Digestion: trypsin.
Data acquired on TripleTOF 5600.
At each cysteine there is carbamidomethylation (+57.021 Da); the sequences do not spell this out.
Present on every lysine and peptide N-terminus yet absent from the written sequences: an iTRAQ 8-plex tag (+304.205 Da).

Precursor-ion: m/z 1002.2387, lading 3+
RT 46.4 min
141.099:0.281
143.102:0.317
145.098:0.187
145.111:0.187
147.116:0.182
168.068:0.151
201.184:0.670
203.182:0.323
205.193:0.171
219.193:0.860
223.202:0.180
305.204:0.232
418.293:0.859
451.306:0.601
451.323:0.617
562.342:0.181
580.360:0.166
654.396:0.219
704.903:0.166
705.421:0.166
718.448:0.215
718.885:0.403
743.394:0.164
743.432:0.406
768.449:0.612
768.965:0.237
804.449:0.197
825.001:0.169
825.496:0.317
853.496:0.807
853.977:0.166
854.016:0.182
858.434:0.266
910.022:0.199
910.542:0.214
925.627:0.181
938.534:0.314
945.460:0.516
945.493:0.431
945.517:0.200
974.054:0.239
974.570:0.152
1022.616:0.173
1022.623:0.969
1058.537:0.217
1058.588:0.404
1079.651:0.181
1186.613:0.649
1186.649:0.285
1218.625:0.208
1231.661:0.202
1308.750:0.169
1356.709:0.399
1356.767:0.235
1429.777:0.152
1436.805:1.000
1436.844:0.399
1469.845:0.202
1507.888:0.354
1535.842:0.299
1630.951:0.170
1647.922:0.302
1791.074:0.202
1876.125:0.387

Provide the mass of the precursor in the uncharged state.
Using (m/z − 1.00728) × 3, the mass is 3003.694 Da.

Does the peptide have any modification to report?
Yes, record deamidation on N4.

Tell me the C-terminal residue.
K, lysine.

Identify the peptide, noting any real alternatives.
LGKN[+0.9840]GVEEVLGLGALSDYEK (0.95)

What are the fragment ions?
451.323 is y1 | 580.360 is y2 | 743.432 is y3 | 858.434 is y4 | 945.493 is y5 | 1058.588 is y6 | 1186.613 is y8 | 1356.709 is y10 | 1469.845 is y11 | 418.293 is b1 | 1079.651 is b5 | 654.396 is b7++ | 1436.805 is b8 | 768.449 is b9++ | 825.001 is b10++ | 853.496 is b11++ | 1876.125 is b13 | 974.054 is b14++ | 562.342 is y2-H2O | 1630.951 is b10-H2O | 825.496 is b10++ isotope

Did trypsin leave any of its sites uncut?
The missed-cleavage count is 1, with no cut after K3.

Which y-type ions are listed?
y1, y2, y3, y4, y5, y6, y8, y10 and y11.

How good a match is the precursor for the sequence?
That is an error of +1.5 ppm, since the calculated m/z is 1002.2372.